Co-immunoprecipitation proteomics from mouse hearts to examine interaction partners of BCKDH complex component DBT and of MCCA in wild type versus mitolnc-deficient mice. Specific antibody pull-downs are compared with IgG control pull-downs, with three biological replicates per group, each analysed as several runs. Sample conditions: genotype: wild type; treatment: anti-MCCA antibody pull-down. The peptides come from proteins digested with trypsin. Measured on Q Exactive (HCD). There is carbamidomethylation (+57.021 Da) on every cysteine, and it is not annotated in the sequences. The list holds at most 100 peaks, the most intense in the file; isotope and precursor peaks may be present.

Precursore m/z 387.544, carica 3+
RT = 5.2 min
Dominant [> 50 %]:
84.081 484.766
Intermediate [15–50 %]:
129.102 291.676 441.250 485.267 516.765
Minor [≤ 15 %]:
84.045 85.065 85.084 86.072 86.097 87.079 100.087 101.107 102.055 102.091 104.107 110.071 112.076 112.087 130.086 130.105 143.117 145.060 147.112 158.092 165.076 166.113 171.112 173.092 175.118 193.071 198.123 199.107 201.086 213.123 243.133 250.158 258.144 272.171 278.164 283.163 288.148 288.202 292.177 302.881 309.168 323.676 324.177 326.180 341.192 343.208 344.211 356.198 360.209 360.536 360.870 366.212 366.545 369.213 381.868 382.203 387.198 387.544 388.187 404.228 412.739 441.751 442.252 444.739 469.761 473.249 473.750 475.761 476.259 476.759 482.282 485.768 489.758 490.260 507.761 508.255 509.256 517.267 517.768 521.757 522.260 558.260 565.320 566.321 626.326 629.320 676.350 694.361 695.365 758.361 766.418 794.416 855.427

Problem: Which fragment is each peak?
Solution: 84.081 = imm. K-NH3, 484.766 = y9-CH4SO++, 485.267 = y9-CH4SO++ 13C, 516.765 = y9++, 441.250 = y8-CH4SO++, 291.676 = y5-CH4SO++, 86.097 = imm. L/I, 517.267 = y9++ 13C, 441.751 = y8-CH4SO++ 13C, 175.118 = y1+, 343.208 = y3+, 473.249 = y8++, 323.676 = y5++, 485.768 = y9-CH4SO++ 13C2, 292.177 = y5-CH4SO++ 13C, 85.084 = imm. K-NH3 13C, 258.144 = b5++, 84.045 = imm. E-H2O, 112.087 = imm. R-NH3, 507.761 = y9-H2O++, 473.750 = y8++ 13C, 366.212 = precursor-CH4SO+++, 102.055 = imm. E, 381.868 = precursor-NH3+++, 250.158 = y4++, 508.255 = y9-NH3++, 482.282 = y4-NH3+, 199.107 = b2-NH3+, 382.203 = precursor-NH3+++ 13C, 344.211 = y3+ 13C, 324.177 = y5++ 13C, 101.107 = a1+, 366.545 = precursor-CH4SO+++ 13C, 517.768 = y9++ 13C2, 412.739 = y7-CH4SO++, 158.092 = y1-NH3+, 758.361 = y6-NH3+, 387.544 = precursor+++, 629.320 = y5-NH3+, 442.252 = y8-CH4SO++ 13C2, 444.739 = y7++, 326.180 = y3-NH3+, 198.123 = b2-H2O+, 369.213 = b4-NH3+

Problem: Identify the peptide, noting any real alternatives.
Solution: KSGLEM[+15.9949]RPAR
Confidence in the match: 99%
Next best: none in contention

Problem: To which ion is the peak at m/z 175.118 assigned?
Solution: mz=175.118; ion=y1+; description=the last residue (R), charge 1+